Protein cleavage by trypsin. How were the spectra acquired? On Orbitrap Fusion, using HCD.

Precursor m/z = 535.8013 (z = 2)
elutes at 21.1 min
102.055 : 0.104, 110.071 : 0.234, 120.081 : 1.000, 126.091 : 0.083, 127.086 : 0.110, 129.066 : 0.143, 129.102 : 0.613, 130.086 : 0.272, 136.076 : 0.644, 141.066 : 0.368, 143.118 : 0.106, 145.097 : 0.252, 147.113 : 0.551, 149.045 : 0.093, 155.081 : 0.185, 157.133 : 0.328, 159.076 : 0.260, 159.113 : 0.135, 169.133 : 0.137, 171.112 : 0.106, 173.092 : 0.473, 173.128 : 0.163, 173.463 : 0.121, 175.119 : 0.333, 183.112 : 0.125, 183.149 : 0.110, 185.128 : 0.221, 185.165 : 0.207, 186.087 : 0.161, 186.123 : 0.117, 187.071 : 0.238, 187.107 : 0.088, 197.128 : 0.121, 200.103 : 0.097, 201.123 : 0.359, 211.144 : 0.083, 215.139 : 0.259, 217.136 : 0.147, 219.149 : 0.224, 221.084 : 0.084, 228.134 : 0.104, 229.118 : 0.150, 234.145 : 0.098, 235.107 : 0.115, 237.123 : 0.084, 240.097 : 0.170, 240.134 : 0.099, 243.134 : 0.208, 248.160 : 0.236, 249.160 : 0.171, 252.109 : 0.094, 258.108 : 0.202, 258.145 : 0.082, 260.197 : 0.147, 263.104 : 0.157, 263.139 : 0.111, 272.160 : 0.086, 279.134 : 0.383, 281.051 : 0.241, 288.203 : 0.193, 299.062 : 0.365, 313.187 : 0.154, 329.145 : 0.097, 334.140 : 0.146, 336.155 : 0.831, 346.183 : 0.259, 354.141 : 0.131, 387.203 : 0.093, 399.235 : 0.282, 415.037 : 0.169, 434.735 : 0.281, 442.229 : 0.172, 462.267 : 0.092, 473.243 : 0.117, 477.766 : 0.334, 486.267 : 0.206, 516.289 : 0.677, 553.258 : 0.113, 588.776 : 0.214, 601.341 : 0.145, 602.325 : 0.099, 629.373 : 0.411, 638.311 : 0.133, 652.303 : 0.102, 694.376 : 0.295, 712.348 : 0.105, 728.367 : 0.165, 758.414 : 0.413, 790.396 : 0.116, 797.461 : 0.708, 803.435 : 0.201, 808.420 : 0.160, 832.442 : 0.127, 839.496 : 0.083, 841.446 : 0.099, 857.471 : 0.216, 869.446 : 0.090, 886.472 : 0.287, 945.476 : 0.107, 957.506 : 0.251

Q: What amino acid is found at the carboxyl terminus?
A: Arginine (R)

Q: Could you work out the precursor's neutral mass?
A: Take the m/z, subtract 1.00728, multiply what remains by 2, and you get 1069.588 Da.

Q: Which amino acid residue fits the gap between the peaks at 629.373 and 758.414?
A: The two peaks differ by 129.041; this matches glutamate (E), residue mass 129.043.

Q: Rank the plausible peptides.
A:
#1 IAQEIGLGNR, 99%

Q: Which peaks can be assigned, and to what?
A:
  102.055 immonium E
  157.133 a2
  175.119 y1
  185.128 b2
  313.187 b3
  346.183 y3
  434.735 y8-H2O^2
  442.229 b4
  516.289 y5
  629.373 y6
  758.414 y7
  869.446 y8-NH3
  886.472 y8
  957.506 y9

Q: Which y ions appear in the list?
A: y1, y3, y5, y6, y7, y8 and y9.

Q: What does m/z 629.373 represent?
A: Ion y6 is the peak at m/z 629.373: the last 6 residues (IGLGNR), charge 1+.